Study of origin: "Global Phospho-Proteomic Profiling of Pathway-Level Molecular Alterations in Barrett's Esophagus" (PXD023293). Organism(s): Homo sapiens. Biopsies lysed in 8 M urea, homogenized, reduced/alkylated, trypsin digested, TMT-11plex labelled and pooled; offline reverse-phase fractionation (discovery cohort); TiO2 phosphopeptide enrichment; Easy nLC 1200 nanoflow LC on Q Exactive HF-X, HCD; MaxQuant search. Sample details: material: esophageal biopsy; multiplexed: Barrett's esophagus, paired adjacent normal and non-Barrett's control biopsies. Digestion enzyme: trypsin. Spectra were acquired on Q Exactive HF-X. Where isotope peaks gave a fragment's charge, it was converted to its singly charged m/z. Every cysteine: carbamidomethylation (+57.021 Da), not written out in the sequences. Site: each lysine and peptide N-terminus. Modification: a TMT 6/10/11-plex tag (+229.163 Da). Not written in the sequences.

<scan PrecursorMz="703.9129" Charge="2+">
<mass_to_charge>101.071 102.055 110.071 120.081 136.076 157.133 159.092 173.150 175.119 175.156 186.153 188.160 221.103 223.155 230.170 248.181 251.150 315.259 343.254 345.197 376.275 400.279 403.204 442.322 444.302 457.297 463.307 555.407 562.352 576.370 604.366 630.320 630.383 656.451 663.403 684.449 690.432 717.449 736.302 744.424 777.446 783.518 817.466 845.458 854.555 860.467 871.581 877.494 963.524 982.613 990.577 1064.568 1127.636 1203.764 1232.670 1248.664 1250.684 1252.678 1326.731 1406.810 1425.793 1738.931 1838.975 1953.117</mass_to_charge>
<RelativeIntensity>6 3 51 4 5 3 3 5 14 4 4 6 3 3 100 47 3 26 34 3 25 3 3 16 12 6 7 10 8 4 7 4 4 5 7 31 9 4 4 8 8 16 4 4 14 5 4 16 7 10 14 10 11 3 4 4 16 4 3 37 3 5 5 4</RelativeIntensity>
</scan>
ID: ITWNTWK
Estimated confidence: 0.99
Calculated mass: 1405.8124 Da | Mass error: -0.8 ppm | Share of listed intensity explained: 40% | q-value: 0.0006 | Protein: NIF3-like protein 1 (NIF3L1, Q9GZT8) | Species: Homo sapiens | Observed mass: 1405.811 Da | Residues whose order the peaks leave open: none
Marked peaks:
159.092 → imm. W
230.170 → intact tag
315.259 → a1
343.254 → b1
376.275 → y1
444.302 → b2
562.352 → y2
630.383 → b3
663.403 → y3
744.424 → b4
777.446 → y4
963.524 → y5
1064.568 → y6
1406.810 → precursor